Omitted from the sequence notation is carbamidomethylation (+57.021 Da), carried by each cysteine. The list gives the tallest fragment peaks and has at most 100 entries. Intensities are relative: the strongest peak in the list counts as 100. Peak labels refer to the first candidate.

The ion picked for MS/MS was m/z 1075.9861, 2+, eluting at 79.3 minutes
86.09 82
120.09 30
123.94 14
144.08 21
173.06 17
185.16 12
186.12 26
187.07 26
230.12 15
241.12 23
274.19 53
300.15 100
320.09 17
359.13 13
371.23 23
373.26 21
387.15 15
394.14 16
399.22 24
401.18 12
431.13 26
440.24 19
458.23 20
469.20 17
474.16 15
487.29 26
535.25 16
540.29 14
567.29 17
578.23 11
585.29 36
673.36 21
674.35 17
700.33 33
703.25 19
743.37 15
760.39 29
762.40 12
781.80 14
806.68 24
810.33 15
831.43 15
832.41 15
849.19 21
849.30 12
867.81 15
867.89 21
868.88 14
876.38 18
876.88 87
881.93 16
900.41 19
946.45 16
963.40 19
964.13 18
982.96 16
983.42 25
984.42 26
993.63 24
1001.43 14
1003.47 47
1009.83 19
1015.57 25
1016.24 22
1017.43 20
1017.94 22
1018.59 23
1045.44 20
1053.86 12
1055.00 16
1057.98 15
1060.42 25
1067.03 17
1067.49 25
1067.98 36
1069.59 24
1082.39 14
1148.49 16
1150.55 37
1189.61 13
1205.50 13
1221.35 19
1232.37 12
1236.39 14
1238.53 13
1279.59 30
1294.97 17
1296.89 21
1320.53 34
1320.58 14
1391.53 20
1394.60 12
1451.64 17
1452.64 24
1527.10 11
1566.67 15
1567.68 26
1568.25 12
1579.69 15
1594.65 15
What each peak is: 274.19 = y2 | 373.26 = y3 | 487.29 = y4 | 673.36 = y6 | 760.39 = y7 | 831.43 = y8 | 946.45 = y9 | 1003.47 = y10 | 1150.55 = y11 | 1279.59 = y12 | 1394.60 = y13 | 1451.64 = y14 | 1566.67 = y15 | 876.88 = y16++ | 982.96 = y18++ | 187.07 = b2 | 300.15 = b3 | 399.22 = b4 | 585.29 = b5 | 700.33 = b6 | 1001.43 = b9 | 1148.49 = b10 | 1205.50 = b11 | 1320.53 = b12 | 1017.43 = b19++ | 743.37 = y7-NH3 | 567.29 = b5-H2O | 983.42 = b9-H2O | 371.23 = a4 | 1067.49 = p-NH3++ | 173.06 = int DG | 401.18 = int VWD | 474.16 = int WDGD | 86.09 = immonium L/I | 984.42 = b9-H2O isotope | 1067.98 = p-NH3++ isotope | 1452.64 = y14 isotope | 1567.68 = y15 isotope
Proposed sequence: GELVWDGDEFGDASGENVRV
Confidence in the match: 99%
Not ruled out: none in contention
PTMs: none
Chemical formula: C92H135N25O35
Theoretical neutral mass: 2149.9552 Da
Precursor mass error: +1.1 ppm
Share of listed intensity explained: 50%
Bond coverage: 17 of 19
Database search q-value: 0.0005
From protein: Dihydroorotase (pyrC, I3R5S7)
Protein's organism: Haloferax mediterranei
Observed mass: 2149.958 Da

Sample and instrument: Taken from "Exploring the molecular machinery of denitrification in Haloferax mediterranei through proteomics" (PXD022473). Organism: Haloferax mediterranei ATCC 33500. The sample: strain: R-4 (ATCC 33500); material: membrane fraction (detergent micelles); genotype: wild type; treatment: anaerobic with 50 mM nitrate (denitrifying); time: 6 days anaerobic incubation; medium: 20% salt water with 0.5% yeast extract; extract: Triton X-100 solubilised membrane proteins; method: reversed-phase peptide LC, positive ESI QTOF, Auto MS/MS. Proteolytic enzyme: trypsin. Peptide fragmentation: CID.